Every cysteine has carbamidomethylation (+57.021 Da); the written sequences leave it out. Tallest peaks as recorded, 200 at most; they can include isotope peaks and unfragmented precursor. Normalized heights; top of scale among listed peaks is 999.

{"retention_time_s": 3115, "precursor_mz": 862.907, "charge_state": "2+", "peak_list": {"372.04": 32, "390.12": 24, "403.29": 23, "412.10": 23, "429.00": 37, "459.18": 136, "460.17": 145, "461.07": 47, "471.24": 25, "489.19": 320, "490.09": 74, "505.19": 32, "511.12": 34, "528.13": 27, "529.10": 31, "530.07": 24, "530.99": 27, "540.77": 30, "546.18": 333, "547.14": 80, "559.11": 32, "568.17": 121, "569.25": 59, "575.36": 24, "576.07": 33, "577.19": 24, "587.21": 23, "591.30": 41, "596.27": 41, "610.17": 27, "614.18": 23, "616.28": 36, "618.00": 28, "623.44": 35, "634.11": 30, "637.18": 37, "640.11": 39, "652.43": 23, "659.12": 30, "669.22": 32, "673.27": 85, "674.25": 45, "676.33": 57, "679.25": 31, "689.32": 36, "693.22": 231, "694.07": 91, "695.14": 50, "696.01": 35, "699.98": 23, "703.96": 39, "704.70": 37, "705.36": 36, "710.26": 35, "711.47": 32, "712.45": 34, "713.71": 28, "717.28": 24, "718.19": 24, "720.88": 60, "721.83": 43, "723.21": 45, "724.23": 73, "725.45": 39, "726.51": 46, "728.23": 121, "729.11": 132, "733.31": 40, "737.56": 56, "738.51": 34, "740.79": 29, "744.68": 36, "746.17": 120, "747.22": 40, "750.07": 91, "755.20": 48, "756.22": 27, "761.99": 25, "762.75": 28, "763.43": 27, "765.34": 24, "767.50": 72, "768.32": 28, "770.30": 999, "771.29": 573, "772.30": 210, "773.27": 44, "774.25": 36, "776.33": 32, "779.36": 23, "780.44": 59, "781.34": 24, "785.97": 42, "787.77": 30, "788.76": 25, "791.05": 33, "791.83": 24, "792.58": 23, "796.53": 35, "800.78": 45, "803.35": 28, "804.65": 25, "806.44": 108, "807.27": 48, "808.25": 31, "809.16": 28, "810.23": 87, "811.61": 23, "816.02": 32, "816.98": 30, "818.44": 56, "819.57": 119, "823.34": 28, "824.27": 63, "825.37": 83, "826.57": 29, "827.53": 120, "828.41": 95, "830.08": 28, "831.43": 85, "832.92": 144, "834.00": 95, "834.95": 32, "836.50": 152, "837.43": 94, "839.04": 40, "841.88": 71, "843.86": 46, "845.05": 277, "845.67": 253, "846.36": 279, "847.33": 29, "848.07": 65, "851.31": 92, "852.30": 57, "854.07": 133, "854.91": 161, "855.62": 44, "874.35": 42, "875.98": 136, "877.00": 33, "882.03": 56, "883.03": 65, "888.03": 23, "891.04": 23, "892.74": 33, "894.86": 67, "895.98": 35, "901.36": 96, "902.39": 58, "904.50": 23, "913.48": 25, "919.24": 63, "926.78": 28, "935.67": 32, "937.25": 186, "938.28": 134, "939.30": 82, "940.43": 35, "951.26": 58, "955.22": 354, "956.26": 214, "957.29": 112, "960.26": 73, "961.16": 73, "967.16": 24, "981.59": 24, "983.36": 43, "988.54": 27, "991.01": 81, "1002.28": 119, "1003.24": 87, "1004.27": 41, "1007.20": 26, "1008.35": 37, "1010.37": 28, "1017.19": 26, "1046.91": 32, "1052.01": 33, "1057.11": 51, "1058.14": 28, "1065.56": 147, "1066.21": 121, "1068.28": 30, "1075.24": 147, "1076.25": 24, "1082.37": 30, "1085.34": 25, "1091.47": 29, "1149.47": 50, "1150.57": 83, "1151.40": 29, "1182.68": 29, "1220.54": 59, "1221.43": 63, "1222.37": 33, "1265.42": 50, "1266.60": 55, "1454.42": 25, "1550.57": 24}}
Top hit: LFEDAM[+15.9949]TMPGGVGEVR (prob. 0.99)
PTMs: oxidation on M6; Chemical formula: C73H117N19O25S2; Calculated monoisotopic mass: 1723.7909 Da; Share of listed intensity explained: 27%; Bonds covered: 10 of 15; Neutral mass: 1723.799 Da; Stretches of unproven order: L1-E3, A5-M6, G11-V12, E14-V15
Identified fragments:
770.30	y8
771.29	y8 iso1
955.22	b8
956.26	b8 iso1
937.25	b8-H2O
460.17	y4
938.28	b8-H2O iso1
854.07	precursor-H2O^2
1002.28	y10
806.44	y15^2 or b7-H2O
901.36	y9
1003.24	y10 iso1
673.27	y7
824.27	b7
1220.54	y12
902.39	y9 iso1
1265.42	b12
461.07	y4 iso1
674.25	y7 iso1
723.21	b6
616.28	y6
505.19	b4
390.12	b3
1550.57	b15
403.29	y3

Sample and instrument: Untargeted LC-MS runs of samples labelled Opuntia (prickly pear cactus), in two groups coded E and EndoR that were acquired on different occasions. The digesting enzyme was trypsin. Fragmentation | CID. Expect fragment mass errors of up to 0.5 m/z.